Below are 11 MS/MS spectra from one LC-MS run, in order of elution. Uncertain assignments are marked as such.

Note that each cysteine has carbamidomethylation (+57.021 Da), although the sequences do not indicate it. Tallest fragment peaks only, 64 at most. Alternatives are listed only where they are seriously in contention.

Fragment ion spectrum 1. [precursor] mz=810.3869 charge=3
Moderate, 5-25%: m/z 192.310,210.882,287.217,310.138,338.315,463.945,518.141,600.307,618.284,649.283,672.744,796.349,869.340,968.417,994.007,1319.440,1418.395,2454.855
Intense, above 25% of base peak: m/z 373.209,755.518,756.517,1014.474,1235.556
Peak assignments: 373.21 y3 | 618.28 y11 2+ | 968.42 b8 | 1235.56 y11
Match: VLCDFDAFLLPETLM(ox)SGMPEK, 0.45; or VLCDFDAFLLPETLMSGM(ox)PEK, 0.15; or other, 0.40
Localization is not certain.

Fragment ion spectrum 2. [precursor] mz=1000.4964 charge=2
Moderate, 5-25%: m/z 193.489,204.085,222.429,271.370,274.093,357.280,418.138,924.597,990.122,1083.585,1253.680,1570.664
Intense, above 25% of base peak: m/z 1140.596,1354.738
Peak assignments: 418.14 internal-CEQ | 1083.59 y9 | 1140.60 y10 | 1253.68 y11 | 1354.74 y12
Match: ECEQVTLGGYVFSLLER, 0.90
Error: +3.1 ppm
Explained intensity: 68%
Cleavages seen: 4 of 16

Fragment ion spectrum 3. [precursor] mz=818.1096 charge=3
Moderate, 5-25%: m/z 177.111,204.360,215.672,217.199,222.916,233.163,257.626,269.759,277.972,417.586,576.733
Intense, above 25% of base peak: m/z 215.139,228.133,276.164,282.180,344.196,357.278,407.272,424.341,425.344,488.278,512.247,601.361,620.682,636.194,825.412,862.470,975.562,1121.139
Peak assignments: 215.14 b2 | 344.20 b3-H2O | 488.28 y4 | 601.36 y5 | 862.47 y7 | 975.56 y8
Match: LTFITLTPM(ox)LDSQLNFLNNLK, 0.45; or ITFITLTPM(ox)LDSQLNFLNNLK, 0.45
Mass alone cannot separate the I and L versions.

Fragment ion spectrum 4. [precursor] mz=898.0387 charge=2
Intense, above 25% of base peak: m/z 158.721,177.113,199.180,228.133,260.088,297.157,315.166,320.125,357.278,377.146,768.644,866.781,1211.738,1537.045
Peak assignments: 228.13 b2 | 297.16 b3-H2O | 315.17 b3 | 1211.74 y12
Match: NLSVGLGLNVEGLLGVLK, 0.60; or other, 0.40

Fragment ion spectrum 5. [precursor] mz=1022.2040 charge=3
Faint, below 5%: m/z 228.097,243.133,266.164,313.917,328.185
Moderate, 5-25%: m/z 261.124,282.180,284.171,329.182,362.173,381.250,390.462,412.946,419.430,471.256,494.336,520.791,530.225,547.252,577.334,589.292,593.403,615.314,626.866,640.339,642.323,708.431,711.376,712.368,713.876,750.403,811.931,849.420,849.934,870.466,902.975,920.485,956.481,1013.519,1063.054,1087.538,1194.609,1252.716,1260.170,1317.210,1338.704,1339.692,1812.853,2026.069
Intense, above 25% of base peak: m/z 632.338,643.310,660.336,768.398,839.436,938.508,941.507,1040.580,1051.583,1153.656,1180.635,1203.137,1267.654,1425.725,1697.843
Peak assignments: 243.13 internal-EI | 261.12 internal-PY | 282.18 internal-PIA | 284.17 y2 | 329.18 internal-TNL | 362.17 internal-PYT | 381.25 internal-PIAV | 494.34 internal-PIAVL | 530.23 b5-NH3 | 547.25 b5 | 589.29 internal-PYTNL | 593.40 internal-PIAVLV | 632.34 a6 | 640.34 y5 | 642.32 b6-H2O | 643.31 b6-NH3 | 660.34 b6 | 711.38 y6 | 750.40 y7-H2O | 768.40 y7 | 839.44 y8 | 849.42 y18 2+ | 870.47 b8 | 920.49 y9-H2O | 938.51 y9 | 941.51 b9 | 1040.58 b10 | 1051.58 y10 | 1153.66 b11 | 1180.64 y11 | 1252.72 b12 | 1267.65 y12 | 1338.70 y13 | 1425.73 y14 | 1697.84 y18
Match: APYTNLPIAVLVNGGSASASEIVAGALQDHK isolated at M+1, 0.90
Explained intensity: 74%
Cleavages seen: 19 of 30

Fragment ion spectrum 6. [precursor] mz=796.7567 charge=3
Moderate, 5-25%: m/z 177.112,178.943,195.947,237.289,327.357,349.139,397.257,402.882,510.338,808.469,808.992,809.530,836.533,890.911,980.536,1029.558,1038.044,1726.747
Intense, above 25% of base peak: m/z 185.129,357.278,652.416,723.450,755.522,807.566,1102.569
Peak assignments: 185.13 b2 | 397.26 y3 | 510.34 y4 | 652.42 y6 | 723.45 y7 | 836.53 y8 | 980.54 y18 2+ | 1038.04 y19 2+ | 1102.57 y20 2+
Match: ALEDNDDPNRIADLIAAALHLK, 0.90
Error: +1.6 ppm
Explained intensity: 41%
Cleavages seen: 8 of 21
Source protein: Lon protease (lon, P55995)
Residues: 153-174
Organism: Helicobacter pylori

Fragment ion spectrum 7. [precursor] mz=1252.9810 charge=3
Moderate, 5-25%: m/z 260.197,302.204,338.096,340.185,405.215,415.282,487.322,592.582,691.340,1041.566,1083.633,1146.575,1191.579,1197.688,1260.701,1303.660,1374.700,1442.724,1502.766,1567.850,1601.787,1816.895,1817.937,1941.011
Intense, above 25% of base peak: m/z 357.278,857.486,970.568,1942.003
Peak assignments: 1146.58 y10 | 1303.66 b11 | 1374.70 b12 | 1502.77 y13 | 1816.90 b16 | 1941.01 y17
Match: EMRPIFSQNSIALELSPLEVQDIDTLEDLELAK, 0.60; or other, 0.40

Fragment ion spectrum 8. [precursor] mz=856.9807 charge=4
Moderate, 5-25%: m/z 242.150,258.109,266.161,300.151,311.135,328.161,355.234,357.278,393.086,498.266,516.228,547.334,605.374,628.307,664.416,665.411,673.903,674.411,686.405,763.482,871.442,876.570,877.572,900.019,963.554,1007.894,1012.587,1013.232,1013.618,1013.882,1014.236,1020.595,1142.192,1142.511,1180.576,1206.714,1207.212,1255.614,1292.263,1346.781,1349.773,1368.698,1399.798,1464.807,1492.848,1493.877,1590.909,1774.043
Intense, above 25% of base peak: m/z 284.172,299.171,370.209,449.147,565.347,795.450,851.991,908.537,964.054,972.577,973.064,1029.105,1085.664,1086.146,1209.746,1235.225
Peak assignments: 242.15 internal-IQ | 258.11 internal-QE | 266.16 y2-H2O | 284.17 y2 | 299.17 b3 | 328.16 internal-QAQ | 355.23 internal-IIQ | 370.21 b4 | 498.27 b5 | 565.35 y5 | 605.37 y11 2+ | 664.42 y6 | 673.90 y12 2+ | 674.41 y12 2+ isotope | 686.41 y18 3+ | 763.48 y7 | 795.45 y14 2+ | 851.99 y15 2+ | 876.57 y8 | 877.57 y8 isotope | 900.02 y16-NH3 2+ | 908.54 y16 2+ | 963.55 y17-H2O 2+ | 964.05 y17-NH3 2+ | 972.58 y17 2+ | 1013.62 y9 | 1020.60 y18-NH3 2+ | 1029.11 y18 2+ | 1142.19 y20 2+ | 1206.71 y21 2+ | 1207.21 y21 2+ isotope | 1209.75 y11 | 1235.23 y22 2+ | 1255.61 b12 | 1368.70 b13 | 1399.80 y25 2+
Match: GIQAQETDLGELIIQLINEHPVHIVVPAIHK, 0.99
Error: +1.7 ppm
Explained intensity: 68%
Cleavages seen: 21 of 30

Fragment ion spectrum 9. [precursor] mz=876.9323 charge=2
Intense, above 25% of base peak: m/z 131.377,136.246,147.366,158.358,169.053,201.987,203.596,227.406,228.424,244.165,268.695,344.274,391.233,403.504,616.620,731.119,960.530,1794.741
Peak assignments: 244.17 y2 | 391.23 y3 | 960.53 y8
Match: QFDCELELVDLFPK, 0.60; or other, 0.40

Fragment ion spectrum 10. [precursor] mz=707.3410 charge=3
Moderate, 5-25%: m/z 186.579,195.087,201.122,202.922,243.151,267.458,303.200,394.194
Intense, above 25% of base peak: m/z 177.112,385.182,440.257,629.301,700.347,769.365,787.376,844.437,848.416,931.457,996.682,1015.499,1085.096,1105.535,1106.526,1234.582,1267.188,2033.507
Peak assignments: 303.20 y3 | 385.18 b8-H2O 2+ | 394.19 b8 2+ | 440.26 y4 | 629.30 b6 | 700.35 b7 | 769.37 b8-H2O | 787.38 b8 | 844.44 y8 | 931.46 y9 | 1015.50 b10 | 1105.54 y11 | 1234.58 y12
Match: HTFSGVASVESSSGEAFHVGK, 0.90
Error: +1.9 ppm
Explained intensity: 64%
Cleavages seen: 9 of 20
Source protein: Alpha-2-HS-glycoprotein (AHSG, P12763)
Residues: 313-333
Organism: Bos taurus

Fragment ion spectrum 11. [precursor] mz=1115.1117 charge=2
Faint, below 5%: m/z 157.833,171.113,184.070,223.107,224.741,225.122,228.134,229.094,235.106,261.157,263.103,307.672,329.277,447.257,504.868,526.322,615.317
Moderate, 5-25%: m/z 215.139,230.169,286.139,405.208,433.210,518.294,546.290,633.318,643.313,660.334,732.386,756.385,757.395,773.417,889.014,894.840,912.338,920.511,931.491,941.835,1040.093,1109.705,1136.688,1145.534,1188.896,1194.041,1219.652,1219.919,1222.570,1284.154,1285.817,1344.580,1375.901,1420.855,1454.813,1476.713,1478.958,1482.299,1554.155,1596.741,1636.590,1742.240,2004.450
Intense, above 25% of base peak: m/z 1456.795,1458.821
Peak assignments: 171.11 b2 | 215.14 internal-TL | 228.13 internal-IN | 235.11 internal-DF-CO | 261.16 y3 | 263.10 internal-DF | 286.14 b3 | 433.21 b4 | 447.26 y5 | 518.29 y6 | 526.32 internal-PTTLL | 546.29 b5 | 615.32 y7-H2O | 633.32 y7 | 643.31 b6-NH3 | 660.33 b6 | 732.39 y8 | 756.39 b7-NH3 | 773.42 b7 | 931.49 y10 | 1456.80 y15
Match: GIDFINIPTTLLAQVDASVGGK, 0.99
Error: +1.6 ppm
Explained intensity: 46%
Cleavages seen: 12 of 21
Source protein: 3-dehydroquinate synthase (aroB, P56081)
Residues: 111-132
Organism: Helicobacter pylori

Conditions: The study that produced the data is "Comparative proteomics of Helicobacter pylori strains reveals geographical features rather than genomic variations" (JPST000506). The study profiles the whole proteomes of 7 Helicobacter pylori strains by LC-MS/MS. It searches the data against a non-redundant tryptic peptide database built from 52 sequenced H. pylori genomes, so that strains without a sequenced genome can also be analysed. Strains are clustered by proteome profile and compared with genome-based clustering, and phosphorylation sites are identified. The sample: organism: Helicobacter pylori. Protease for the digest: trypsin.